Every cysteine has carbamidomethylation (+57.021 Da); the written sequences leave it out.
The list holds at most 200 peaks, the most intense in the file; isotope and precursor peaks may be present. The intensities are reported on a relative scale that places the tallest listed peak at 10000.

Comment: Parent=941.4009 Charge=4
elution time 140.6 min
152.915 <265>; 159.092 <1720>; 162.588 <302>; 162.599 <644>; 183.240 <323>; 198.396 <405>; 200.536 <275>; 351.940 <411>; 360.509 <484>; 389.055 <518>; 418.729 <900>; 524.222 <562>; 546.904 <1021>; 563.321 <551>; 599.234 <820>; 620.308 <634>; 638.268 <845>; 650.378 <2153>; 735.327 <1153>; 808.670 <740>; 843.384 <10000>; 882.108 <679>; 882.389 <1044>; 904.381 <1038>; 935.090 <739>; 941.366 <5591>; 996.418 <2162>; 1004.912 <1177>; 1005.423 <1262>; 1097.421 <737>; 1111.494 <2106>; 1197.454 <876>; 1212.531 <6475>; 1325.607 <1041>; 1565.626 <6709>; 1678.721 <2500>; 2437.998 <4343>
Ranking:
1. DRDHGGPEGM(ox)EPDGVIESNWNEITDNFDDMNLK (0.90)
Chemical formula: C156H232N44O61S2
Theoretical neutral mass: 3761.5846 Da
Mass error: -2.7 ppm
Intensity explained: 56%
Bond coverage: 13 of 32
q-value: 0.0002
Observed mass: 3761.574 Da
Order not shown by the fragments: D1-H4, E8-E11, P12-V15, S18-N19, W20-E22, D25-N26, F27-D28, D29-K33
Fragment assignments:
W immonium: 159.092
b4: 524.222
b11^2: 599.234
y5: 620.308
b6: 638.268
b7: 735.327
y7: 882.389
b17^2: 904.381
b19-NH3^2: 996.418
b19^2: 1004.912
y9: 1111.494
b11: 1197.454
y10: 1212.531
y11: 1325.607
b15: 1565.626
b16: 1678.721
b22: 2437.998

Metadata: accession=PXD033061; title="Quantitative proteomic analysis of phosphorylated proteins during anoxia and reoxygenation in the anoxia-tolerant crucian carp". The material is from Carassius carassius. Sample details: material: brain; extract: phosphopeptides (TiO2 enrichment). Digestion protease: trypsin. Instrument = Q Exactive.